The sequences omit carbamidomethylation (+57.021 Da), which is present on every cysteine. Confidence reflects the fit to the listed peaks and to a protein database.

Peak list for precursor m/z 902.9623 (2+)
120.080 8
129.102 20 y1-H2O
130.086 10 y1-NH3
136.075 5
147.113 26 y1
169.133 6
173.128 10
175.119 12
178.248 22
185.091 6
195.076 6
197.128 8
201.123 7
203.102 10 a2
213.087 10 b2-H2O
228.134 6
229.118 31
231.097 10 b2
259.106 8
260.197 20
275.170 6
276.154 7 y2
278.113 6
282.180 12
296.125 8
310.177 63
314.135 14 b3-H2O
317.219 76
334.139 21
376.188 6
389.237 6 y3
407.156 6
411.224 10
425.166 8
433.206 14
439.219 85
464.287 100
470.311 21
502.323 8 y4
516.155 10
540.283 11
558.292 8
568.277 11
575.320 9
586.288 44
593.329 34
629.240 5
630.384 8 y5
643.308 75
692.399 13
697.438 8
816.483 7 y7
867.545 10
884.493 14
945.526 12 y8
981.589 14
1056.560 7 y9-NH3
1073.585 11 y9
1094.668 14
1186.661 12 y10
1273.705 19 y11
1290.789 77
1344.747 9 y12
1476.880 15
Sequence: ETTEASLQESVQLLEK
P(correct): 0.99
Runners-up: nothing close
Chemical formula: C76H129N19O31
Mass error: -0.1 ppm
Neutral mass: 1803.910 Da

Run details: Organism of origin: Moorella thermoacetica ATCC 39073. The sample was digested using trypsin. The mass spectrometer used was Orbitrap Fusion Lumos, with HCD as the fragmentation method.